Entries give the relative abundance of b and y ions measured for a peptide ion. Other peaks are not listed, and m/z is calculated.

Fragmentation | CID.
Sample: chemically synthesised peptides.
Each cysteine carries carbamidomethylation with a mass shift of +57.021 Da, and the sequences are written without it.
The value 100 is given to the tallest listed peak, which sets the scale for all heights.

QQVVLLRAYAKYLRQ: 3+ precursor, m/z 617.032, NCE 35
208.63 | 1 "y3(2+)"
257.12 | 3 "b2"
290.17 | 3 "y4(2+)"
303.18 | 3 "y2"
354.21 | 7 "y5(2+)"
356.19 | 2 "b3"
389.73 | 6 "y6(2+)"
416.26 | 11 "y3"
419.27 | 1 "b7(2+)"
455.26 | 2 "b4"
471.26 | 6 "y7(2+)"
506.78 | 3 "y8(2+)"
536.32 | 2 "b9(2+)"
568.35 | 28 "b5"
571.84 | 3 "b10(2+)"
579.32 | 45 "y4"
584.83 | 23 "y9(2+)"
635.89 | 2 "b11(2+)"
641.37 | 41 "y10(2+)"
681.43 | 1 "b6"
697.92 | 75 "y11(2+)"
707.42 | 14 "y5"
717.42 | 2 "b12(2+)"
747.45 | 65 "y12(2+)"
773.96 | 1 "b13(2+)"
778.46 | 13 "y6"
796.99 | 100 "y13(2+)"
837.53 | 1 "b7"
852.01 | 7 "b14(2+)"
861.01 | 6 "y14(2+)"
908.57 | 1 "b8"
941.52 | 3 "y7"
1012.56 | 2 "y8"
1071.63 | 1 "b9"
1142.67 | 1 "b10"

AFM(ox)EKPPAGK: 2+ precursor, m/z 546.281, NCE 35
204.13 | 4 "y2"
219.11 | 7 "b2"
235.14 | 1 "y5(2+)"
275.17 | 2 "y3"
299.19 | 1 "y6(2+)"
312.15 | 1 "b5(2+)"
363.71 | 1 "y7(2+)"
366.15 | 8 "b3"
372.22 | 5 "y4"
409.20 | 1 "b7(2+)"
437.23 | 100 "y8(2+)"
444.72 | 1 "b8(2+)"
469.28 | 67 "y5"
473.23 | 1 "b9(2+)"
495.19 | 15 "b4"
597.37 | 26 "y6"
623.29 | 7 "b5"
720.34 | 2 "b6"
726.41 | 35 "y7"
817.39 | 1 "b7"
873.45 | 24 "y8"
888.43 | 7 "b8"
945.45 | 4 "b9"
1020.52 | 1 "y9"

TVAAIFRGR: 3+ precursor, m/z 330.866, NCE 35
116.57 | 1 "y2(2+)"
175.12 | 1 "y1"
194.62 | 1 "y3(2+)"
201.12 | 49 "b2"
232.14 | 1 "y2"
268.16 | 1 "y4(2+)"
272.16 | 2 "b3"
324.70 | 1 "y5(2+)"
343.20 | 1 "b4"
360.22 | 13 "y6(2+)"
388.24 | 1 "y3"
395.74 | 100 "y7(2+)"
408.74 | 1 "b8(2+)"
445.27 | 19 "y8(2+)"
456.28 | 1 "b5"
535.31 | 1 "y4"
603.35 | 1 "b6"
648.39 | 1 "y5"

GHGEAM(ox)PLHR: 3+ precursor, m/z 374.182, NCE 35
156.59 | 2 "y2(2+)"
175.12 | 7 "y1"
195.09 | 24 "b2"
213.13 | 1 "y3(2+)"
226.60 | 1 "b5(2+)"
252.11 | 3 "b3"
261.66 | 38 "y4(2+)"
300.12 | 43 "b6(2+)"
312.18 | 36 "y2"
335.18 | 6 "y5(2+)"
348.64 | 9 "b7(2+)"
370.70 | 1 "y6(2+)"
381.15 | 4 "b4"
405.18 | 8 "b8(2+)"
425.26 | 5 "y3"
435.22 | 2 "y7(2+)"
452.19 | 15 "b5"
463.73 | 75 "y8(2+)"
473.71 | 2 "b9(2+)"
522.31 | 100 "y4"
599.22 | 21 "b6"
669.35 | 1 "y5"
696.28 | 1 "b7"
740.39 | 1 "y6"
809.36 | 1 "b8"